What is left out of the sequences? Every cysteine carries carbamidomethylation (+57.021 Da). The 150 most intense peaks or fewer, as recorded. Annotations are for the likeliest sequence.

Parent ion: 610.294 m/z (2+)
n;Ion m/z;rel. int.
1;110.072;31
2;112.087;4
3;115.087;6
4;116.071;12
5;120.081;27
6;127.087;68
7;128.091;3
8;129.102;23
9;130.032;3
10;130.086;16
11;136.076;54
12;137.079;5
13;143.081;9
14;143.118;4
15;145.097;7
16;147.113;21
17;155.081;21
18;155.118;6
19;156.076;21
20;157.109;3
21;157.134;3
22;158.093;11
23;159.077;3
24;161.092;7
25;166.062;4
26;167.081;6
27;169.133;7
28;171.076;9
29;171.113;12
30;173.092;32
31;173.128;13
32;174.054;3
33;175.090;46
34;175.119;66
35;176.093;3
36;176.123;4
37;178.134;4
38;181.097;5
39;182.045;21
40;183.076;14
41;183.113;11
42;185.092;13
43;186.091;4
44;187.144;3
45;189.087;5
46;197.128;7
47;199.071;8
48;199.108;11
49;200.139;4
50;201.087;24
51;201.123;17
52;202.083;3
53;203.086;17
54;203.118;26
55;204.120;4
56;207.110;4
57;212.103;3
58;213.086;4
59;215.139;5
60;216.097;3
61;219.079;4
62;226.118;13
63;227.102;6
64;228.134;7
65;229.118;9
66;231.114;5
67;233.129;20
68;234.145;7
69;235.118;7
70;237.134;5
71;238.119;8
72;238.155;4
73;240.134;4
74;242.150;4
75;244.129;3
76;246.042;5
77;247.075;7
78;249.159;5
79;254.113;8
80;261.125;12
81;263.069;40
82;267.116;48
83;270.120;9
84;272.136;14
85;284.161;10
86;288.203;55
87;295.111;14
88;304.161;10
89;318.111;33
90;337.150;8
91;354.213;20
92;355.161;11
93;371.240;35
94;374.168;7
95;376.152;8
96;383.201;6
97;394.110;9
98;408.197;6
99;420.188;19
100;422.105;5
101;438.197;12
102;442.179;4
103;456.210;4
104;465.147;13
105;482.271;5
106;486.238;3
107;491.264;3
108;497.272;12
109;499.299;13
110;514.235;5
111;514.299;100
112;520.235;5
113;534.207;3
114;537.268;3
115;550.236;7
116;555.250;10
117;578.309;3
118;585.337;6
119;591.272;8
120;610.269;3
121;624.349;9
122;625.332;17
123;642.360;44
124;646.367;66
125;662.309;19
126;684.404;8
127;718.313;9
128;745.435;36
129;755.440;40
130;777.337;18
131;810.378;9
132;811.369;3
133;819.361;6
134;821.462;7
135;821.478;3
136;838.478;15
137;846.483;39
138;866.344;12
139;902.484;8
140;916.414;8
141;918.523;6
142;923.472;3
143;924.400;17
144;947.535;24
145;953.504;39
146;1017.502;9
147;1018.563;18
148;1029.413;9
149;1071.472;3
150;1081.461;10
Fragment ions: 175.12 is y1 +R, 288.20 is y2 +L, 514.30 is y4 +PE, 642.36 is y5 +Q, 755.44 is y6 +I, 902.48 is y7 +M(ox), 1017.50 is y8 +D, 203.09 is b2 +AM, 318.11 is b3 +D, 465.15 is b4 +M(ox), 157.11 is y1-H2O, 158.09 is y1-NH3, 497.27 is y4-NH3, 624.35 is y5-H2O, 625.33 is y5-NH3, 838.48 is y7-CH4SO, 953.50 is y8-CH4SO, 514.24 is b5-CH4SO, 175.09 is a2, 337.15 is internal QPE-H2O, 355.16 is internal QPE, 376.15 is internal DM(ox)I, 394.11 is internal MDM(ox), 486.24 is internal M(ox)IQP, 112.09 is imm(R-NH3), 176.09 is a2 13C, 176.12 is y1 13C
Best hit: AMDM(ox)IQPELR (99%)
Chemical formula: C50H86N14O17S2 | Monoisotopic mass: 1218.5737 Da | Matched intensity: 29% | Residues the ladder does not order: A1-M2, P7-E8

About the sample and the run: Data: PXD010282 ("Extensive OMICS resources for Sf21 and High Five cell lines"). Species listed for the study: Spodoptera frugiperda and Trichoplusia ni. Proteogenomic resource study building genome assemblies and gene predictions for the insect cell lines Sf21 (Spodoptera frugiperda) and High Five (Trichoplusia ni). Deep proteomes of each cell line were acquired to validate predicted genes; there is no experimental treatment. Recorded for this sample: strain: Sf21; material: cells; extract: tryptic peptides, high pH reversed-phase prefractionated; method: MaxQuant Andromeda peak list, HCD FTMS. Proteolysis: trypsin. Fragments with a clear isotope pattern were recalculated as singly charged ions.